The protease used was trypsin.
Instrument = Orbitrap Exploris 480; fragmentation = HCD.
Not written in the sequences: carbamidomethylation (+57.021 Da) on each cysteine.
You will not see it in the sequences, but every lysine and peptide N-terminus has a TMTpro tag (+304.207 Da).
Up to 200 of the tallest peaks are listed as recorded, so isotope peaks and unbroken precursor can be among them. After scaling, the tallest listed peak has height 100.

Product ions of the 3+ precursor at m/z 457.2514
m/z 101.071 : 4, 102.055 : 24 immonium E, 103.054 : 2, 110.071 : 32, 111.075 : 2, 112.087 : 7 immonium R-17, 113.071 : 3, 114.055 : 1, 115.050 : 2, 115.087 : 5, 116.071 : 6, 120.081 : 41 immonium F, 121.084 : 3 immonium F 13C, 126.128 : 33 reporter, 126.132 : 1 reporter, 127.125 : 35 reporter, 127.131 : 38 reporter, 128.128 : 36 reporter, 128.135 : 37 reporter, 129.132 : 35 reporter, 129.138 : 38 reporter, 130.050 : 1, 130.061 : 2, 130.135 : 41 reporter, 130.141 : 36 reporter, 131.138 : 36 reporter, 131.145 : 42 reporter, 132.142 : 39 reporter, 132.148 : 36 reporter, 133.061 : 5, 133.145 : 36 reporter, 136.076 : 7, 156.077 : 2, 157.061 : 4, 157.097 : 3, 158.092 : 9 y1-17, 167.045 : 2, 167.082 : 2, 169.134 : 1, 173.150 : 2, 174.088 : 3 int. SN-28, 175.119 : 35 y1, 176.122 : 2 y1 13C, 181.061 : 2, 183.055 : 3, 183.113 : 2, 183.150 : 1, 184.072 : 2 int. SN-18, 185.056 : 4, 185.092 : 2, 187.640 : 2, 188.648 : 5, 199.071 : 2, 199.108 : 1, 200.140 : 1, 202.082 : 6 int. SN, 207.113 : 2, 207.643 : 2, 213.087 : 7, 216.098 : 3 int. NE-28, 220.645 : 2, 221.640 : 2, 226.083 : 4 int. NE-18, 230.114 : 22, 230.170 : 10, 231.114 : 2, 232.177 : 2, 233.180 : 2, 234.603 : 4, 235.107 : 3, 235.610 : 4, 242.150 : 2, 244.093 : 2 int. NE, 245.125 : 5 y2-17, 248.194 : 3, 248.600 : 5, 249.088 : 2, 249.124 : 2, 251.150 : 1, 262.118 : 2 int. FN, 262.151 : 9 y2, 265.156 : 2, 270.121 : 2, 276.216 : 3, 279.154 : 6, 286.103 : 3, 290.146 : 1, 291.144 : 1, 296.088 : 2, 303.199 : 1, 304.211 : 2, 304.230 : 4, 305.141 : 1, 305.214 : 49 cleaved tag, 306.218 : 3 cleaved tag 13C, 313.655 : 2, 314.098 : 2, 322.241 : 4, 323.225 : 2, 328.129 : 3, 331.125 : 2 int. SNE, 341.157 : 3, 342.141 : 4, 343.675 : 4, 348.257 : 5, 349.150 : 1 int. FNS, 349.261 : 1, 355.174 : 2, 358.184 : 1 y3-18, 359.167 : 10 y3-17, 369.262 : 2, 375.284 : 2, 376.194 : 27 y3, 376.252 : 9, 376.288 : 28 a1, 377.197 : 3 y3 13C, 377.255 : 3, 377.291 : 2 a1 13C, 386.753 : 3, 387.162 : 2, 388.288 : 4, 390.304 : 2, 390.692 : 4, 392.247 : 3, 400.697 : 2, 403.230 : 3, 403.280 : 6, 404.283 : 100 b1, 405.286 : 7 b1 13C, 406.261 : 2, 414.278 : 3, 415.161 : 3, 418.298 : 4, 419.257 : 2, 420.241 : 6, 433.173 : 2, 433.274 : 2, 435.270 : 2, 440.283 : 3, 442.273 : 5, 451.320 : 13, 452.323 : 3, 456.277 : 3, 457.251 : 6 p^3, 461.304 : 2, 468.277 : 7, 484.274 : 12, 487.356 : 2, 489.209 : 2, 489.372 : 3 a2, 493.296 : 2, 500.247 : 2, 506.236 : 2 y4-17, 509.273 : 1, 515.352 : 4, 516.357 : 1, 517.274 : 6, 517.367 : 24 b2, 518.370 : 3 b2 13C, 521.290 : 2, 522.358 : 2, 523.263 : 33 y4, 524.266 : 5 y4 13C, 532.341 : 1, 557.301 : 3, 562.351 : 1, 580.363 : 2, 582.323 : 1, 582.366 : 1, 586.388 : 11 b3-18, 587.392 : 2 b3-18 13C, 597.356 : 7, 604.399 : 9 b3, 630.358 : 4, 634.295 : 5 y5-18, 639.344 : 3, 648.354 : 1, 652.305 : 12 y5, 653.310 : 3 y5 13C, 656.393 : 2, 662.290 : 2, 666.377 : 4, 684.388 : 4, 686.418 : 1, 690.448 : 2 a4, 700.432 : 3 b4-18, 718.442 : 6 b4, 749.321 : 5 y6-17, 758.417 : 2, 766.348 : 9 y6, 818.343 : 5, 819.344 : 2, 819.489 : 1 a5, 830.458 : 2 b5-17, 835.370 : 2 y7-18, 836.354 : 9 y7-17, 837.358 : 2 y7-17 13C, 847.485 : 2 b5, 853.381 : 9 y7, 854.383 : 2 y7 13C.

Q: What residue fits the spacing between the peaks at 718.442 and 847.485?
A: Spacing 129.043 -> glutamate (E), residue mass 129.043.

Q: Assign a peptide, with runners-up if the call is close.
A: VISNEFNSR - confident

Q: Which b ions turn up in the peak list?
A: b1, b2, b3, b4 and b5.

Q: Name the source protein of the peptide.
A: Ubiquitin-protein ligase E3A (Ube3a, O08759), residues 346 to 354.

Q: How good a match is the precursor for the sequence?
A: +0.1 ppm, based on a calculated m/z of 457.2513.

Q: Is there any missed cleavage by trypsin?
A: None present.